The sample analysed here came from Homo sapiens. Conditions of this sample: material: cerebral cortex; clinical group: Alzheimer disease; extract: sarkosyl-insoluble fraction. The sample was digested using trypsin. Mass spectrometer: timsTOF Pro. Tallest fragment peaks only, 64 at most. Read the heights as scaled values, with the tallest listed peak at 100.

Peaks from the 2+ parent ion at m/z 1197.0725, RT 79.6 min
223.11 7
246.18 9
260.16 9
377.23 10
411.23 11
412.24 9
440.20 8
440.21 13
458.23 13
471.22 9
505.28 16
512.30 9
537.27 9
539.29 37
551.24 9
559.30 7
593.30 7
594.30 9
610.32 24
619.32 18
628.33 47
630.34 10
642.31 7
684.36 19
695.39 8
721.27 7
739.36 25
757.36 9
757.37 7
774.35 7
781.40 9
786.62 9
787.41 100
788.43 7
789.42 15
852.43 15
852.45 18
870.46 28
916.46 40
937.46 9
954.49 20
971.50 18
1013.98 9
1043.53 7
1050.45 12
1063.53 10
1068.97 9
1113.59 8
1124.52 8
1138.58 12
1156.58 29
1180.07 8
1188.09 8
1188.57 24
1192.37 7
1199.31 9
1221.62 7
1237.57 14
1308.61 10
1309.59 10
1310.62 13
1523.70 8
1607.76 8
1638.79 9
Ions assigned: 787.41 is y7, 628.33 is b6, 916.46 is y8, 539.29 is b5-H2O, 1156.58 is b11, 870.46 is b8, 739.36 is b7-H2O, 610.32 is b6-H2O, 1188.57 is p-NH3++, 971.50 is b9, 619.32 is y5, 852.45 is b8-H2O, 505.28 is y4, 1237.57 is y10, 440.21 is b4-H2O, 1138.58 is b11-H2O, 377.23 is y3, 1308.61 is y11, 1063.53 is y9, 246.18 is y2, 1523.70 is y13, 757.37 is b7
Hits:
* EQLSVAEITNAC(pam)FEPANQMVK (confident, 99%)
Modified residues: propionamide on C12 | Molecular formula: C102H165N27O35S2 | Mass error: -4.1 ppm | Share of listed intensity explained: 57% | Cleavages seen: 13 of 20 | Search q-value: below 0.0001 | Neutral mass: 2392.130 Da | Peptide ends: one end was not made by the enzyme | Order not shown by the fragments: E1-A6, P15-A16, V20-K21